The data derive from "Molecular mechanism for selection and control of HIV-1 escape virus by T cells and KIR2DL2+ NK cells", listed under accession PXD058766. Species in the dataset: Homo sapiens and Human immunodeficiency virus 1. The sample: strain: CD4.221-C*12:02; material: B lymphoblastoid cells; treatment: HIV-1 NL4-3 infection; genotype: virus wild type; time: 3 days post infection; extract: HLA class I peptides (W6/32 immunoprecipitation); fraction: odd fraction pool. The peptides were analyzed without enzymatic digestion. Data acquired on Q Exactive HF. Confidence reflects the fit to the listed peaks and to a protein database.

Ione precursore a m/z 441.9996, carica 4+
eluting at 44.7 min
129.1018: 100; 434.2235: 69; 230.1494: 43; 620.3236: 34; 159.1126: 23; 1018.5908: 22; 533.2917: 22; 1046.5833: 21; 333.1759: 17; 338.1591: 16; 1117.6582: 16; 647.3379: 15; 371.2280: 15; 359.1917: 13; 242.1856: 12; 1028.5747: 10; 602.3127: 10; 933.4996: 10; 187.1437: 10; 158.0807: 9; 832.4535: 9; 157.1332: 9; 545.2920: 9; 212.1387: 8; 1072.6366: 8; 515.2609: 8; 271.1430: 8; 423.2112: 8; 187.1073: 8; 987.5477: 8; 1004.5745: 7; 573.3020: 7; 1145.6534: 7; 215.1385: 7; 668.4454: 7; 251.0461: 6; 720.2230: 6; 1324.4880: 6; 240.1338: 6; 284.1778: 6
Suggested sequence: LKEFEGKTLVSVTKEG
How sure: near certain
Mods: none
Chemical formula: C79H133N19O26
Share of listed intensity explained: 48%
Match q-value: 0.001
Organism: Homo sapiens
Precursor neutral mass: 1763.969 Da
Residues the ladder does not order: L1-K2, F4-E5, G6-K7, K14-G16
Peak labels: y4 at 434.2235, y6 at 620.3236, a9 at 1018.5908, y5 at 533.2917, b9 at 1046.5833, y3 at 333.1759, a10 at 1117.6582, b5 at 647.3379, b3 at 371.2280, int(TKE) at 359.1917, b2 at 242.1856, b9-H2O at 1028.5747, y6-H2O at 602.3127, b8 at 933.4996, b7 at 832.4535, b10 at 1145.6534